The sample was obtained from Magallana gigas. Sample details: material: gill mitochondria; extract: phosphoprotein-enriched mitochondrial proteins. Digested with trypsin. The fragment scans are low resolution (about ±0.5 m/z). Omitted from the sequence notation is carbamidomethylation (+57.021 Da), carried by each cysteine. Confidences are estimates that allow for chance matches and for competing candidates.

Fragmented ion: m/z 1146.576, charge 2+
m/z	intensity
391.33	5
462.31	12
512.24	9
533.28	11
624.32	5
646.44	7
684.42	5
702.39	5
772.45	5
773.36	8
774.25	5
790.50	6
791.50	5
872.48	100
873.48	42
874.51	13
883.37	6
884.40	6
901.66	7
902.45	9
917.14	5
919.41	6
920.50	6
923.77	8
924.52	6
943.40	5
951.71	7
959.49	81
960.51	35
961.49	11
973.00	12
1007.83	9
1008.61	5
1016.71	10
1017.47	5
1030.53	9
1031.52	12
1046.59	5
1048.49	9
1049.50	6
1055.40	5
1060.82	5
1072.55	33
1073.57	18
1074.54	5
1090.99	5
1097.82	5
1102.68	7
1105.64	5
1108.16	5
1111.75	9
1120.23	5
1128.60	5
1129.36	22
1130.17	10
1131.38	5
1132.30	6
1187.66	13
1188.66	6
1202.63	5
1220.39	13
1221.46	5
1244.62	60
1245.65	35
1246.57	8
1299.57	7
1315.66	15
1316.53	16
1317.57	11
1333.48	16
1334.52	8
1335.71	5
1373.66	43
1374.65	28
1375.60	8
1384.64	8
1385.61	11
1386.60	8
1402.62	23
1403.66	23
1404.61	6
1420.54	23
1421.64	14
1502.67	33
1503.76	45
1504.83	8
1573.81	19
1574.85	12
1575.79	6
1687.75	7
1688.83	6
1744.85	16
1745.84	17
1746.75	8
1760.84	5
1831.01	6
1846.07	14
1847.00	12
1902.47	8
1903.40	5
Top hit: LFSVTGNAEEGDLSPELAAIMK
Confidence: 0.99
Close rivals: none in contention
Modifications: none
Bond coverage: 16 of 21
Measured neutral mass: 2291.137 Da
Stretches of unproven order: L1-F2, V4-T5, P15-E16, I20-K22
Matched peaks: y3 at 391.33, y4 at 462.31, y5 at 533.28, y6 at 646.44, y8 at 872.48, y9 at 959.49, y10 at 1072.55, y11 at 1187.66, y12 at 1244.62, y13 at 1373.66, y14 at 1502.67, y15 at 1573.81, y16 at 1687.75, y17 at 1744.85, y19++ at 973.00, y20++ at 1016.71, b8 at 790.50, b9 at 919.41, b10 at 1048.49, b12 at 1220.39, b13 at 1333.48, b14 at 1420.54, b7-NH3 at 702.39, b8-H2O at 772.45, b8-NH3 at 773.36, b9-NH3 at 902.45, b10-H2O at 1030.53, b10-NH3 at 1031.52, b12-H2O at 1202.63, b13-H2O at 1315.66, b13-NH3 at 1316.53, b14-H2O at 1402.62, b14-NH3 at 1403.66, b8-NH3 isotope at 774.25, y8 isotope at 873.48, y9 isotope at 960.51, b10 isotope at 1049.50, y10 isotope at 1073.57, y11 isotope at 1188.66, b12 isotope at 1221.46, y12 isotope at 1245.65, b13-NH3 isotope at 1317.57, b13 isotope at 1334.52, y13 isotope at 1374.65, b14-NH3 isotope at 1404.61, b14 isotope at 1421.64, y15 isotope at 1574.85, y16 isotope at 1688.83, y17 isotope at 1745.84